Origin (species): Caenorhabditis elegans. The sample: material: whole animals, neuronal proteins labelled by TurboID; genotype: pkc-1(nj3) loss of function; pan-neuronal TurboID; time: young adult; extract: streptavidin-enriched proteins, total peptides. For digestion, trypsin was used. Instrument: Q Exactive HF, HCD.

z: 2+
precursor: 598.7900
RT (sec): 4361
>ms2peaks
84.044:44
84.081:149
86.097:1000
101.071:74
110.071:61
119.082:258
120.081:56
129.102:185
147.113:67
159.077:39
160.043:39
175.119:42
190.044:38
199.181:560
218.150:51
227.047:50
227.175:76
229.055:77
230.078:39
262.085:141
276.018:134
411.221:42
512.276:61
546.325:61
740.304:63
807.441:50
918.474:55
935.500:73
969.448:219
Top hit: TC[Carbamidomethyl]QNFSQLAK - firm, 99%
Precursor error: -0.1 ppm; Source protein: Peptidyl-prolyl cis-trans isomerase (cyn-12, Q18445); Order taken from the database: T1-C2, N4-F5, S6-L8
Marked peaks:
- 147.113: y1+
- 218.150: y2+
- 546.325: y5+
- 807.441: y7+
- 935.500: y8+
- 262.085: b2+
- 129.102: y1-H2O+
- 918.474: y8-NH3+
- 84.044: imm. Q-NH3
- 84.081: imm. K-NH3
- 86.097: imm. L/I
- 101.071: imm. Q
- 120.081: imm. F